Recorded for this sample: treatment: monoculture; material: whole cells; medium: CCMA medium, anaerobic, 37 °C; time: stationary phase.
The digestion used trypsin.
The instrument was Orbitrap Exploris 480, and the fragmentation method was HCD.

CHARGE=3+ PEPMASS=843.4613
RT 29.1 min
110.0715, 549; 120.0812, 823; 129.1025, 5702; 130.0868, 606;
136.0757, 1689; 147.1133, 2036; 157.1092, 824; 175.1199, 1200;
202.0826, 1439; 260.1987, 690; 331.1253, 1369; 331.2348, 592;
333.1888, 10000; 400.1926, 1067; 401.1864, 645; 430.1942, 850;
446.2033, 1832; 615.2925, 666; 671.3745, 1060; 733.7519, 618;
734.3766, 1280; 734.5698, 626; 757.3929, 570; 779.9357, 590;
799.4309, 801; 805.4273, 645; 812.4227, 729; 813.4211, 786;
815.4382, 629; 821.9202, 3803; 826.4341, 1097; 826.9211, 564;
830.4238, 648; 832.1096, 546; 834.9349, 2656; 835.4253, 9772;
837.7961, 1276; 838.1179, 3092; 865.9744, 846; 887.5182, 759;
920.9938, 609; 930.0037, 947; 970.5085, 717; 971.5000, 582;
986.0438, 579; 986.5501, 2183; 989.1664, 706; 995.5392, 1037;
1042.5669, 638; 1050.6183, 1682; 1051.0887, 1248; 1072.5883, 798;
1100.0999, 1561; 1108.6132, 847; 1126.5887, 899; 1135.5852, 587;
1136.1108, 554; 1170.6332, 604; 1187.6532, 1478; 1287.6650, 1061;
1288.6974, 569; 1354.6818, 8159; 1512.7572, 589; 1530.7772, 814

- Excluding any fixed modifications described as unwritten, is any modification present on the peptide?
  No, nothing to report.

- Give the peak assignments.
  y1+ +K (147.1133), y2+ +L (260.1987), y3+ +A (331.2348), y8+ (887.5182), y18++ (986.0438), b2+ +NS (202.0826), b3+ +E (331.1253), b4+ +V (430.1942), b6+ +KI (671.3745), b7+ +Q (799.4309), y1-H2O+ (129.1025), y1-NH3+ (130.0868), y11-NH3+ (1170.6332), y17-NH3++ (920.9938), b15-H2O++ (812.4227)

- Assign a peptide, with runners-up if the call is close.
  NSEVKIQGDEKISNVEKAIDALK
Reliability: 99%
Probable co-eluting peptide: RNENTPVAILMDGTR (2+, m/z 843.94): y1+ (175.1199), y3+ (333.1888), b3+ (400.1926), y7+ (805.4273), y10+ (1072.5883), b10+ (1108.6132), b12+ (1354.6818), b14+ (1512.7572)